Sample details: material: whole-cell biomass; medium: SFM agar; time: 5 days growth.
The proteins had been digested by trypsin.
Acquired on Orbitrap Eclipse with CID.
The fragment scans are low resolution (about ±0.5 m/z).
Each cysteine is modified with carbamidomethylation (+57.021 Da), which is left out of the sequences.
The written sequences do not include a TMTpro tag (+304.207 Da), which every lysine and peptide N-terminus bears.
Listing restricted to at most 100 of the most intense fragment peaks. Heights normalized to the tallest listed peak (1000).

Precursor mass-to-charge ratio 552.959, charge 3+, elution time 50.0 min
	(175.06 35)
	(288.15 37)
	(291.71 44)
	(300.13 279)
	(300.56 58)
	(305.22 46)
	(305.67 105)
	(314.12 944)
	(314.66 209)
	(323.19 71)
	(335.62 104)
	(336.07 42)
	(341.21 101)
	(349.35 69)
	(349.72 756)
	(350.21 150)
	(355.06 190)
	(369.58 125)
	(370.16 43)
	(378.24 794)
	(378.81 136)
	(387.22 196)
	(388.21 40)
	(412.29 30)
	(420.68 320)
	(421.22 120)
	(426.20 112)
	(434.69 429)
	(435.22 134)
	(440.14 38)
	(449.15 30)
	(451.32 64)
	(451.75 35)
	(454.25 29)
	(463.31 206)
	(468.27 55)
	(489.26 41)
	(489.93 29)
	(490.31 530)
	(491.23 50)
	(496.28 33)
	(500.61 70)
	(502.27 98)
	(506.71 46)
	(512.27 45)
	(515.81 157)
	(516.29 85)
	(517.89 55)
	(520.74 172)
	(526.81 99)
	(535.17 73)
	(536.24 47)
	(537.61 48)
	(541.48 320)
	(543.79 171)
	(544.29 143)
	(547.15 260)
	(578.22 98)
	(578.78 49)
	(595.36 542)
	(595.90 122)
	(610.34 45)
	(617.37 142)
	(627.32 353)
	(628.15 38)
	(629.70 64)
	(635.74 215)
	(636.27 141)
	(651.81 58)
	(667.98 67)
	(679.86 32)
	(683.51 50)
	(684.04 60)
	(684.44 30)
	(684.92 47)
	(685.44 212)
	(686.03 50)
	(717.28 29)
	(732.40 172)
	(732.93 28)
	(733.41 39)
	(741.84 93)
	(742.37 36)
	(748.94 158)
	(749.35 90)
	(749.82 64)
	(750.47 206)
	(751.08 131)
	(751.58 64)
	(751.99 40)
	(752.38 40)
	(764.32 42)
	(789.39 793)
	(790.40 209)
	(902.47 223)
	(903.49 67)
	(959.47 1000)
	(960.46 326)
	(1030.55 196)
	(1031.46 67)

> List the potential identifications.
ANHAGLGDDDVLR
P(correct): 0.99
Also possible: -

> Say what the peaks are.
175.06 [y(1)], 288.15 [y(2)], 314.12 [b(3) 2+], 349.72 [b(4) 2+], 378.24 [b(5) 2+], 387.22 [y(3)], 388.21 [y(3) iso1], 434.69 [b(6) 2+], 451.75 [y(8) 2+], 463.31 [b(7) 2+], 490.31 [b(2)], 491.23 [b(2) iso1], 502.27 [y(4)], 515.81 [y(10) 2+], 520.74 [b(8) 2+], 547.15 [precursor-H2O 3+], 578.22 [b(9) 2+], 610.34 [b(3)-NH3], 617.37 [y(5)], 627.32 [b(3)], 628.15 [b(3) iso1], 635.74 [b(10) 2+], 685.44 [b(11) 2+], 732.40 [y(6)], 741.84 [b(12) 2+], 789.39 [y(7)], 790.40 [y(7) iso1], 902.47 [y(8)], 903.49 [y(8) iso1], 959.47 [y(9)], 960.46 [y(9) iso1], 1030.55 [y(10)], 1031.46 [y(10) iso1]

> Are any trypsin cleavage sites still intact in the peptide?
Zero.

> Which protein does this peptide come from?
N-acetylmuramoyl-L-alanine amidase (J4032_19605, A0ABY3WP02), residues 91 to 103 (not unique: other genes encoding it, 2).

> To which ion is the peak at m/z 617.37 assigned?
The ion observed at m/z 617.37 is y(5). It represents the last 5 residues (DDVLR), charge 1+.

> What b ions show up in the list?
b2, b3, b4, b5, b6, b7, b8, b9, b10, b11 and b12.